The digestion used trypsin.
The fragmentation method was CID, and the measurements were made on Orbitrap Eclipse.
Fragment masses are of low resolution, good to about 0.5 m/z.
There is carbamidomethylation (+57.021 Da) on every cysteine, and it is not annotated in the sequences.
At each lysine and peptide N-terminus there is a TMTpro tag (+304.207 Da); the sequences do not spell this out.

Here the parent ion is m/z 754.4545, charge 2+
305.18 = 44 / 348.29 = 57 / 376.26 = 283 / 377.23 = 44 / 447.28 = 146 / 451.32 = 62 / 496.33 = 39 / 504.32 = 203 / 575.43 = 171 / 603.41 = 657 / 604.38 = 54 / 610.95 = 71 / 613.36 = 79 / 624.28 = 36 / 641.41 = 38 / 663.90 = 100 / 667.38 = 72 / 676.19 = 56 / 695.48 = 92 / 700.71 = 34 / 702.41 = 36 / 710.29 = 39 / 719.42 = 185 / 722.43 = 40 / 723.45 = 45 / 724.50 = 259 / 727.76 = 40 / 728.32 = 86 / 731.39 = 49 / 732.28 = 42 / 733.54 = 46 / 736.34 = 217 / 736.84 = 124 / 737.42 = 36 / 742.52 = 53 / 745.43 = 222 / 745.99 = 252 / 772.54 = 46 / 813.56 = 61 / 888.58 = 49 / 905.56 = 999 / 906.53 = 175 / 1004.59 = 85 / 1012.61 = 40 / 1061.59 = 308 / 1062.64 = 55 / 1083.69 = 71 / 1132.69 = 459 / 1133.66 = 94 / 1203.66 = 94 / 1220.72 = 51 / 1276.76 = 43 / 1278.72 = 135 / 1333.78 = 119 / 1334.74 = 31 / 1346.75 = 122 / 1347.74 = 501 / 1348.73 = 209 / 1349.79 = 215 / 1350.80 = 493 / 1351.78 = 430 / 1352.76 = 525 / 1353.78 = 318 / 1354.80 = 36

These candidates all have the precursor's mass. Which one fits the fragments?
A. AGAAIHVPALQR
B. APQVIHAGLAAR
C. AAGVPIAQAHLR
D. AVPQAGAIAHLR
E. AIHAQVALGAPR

It's C: AAGVPIAQAHLR.

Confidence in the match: 99%
Fragment ions: 496.33 (y4); 624.28 (y5 +Q); 695.48 (y6 +A); 905.56 (y8 +PI); 1004.59 (y9 +V); 1061.59 (y10 +G); 1132.69 (y11 +A); 376.26 (b1 +A); 447.28 (b2 +A); 504.32 (b3 +G); 603.41 (b4 +V); 813.56 (b6 +PI); 1012.61 (b8 +AQ); 1083.69 (b9 +A); 1220.72 (b10 +H); 1333.78 (b11 +L); 888.58 (y8-NH3); 1203.66 (b10-NH3); 575.43 (a4); 745.43 (p-H2O++); 377.23 (b1 M+1); 604.38 (b4 M+1); 906.53 (y8 M+1); 1062.64 (y10 M+1); 1133.66 (y11 M+1); 1334.74 (b11 M+1)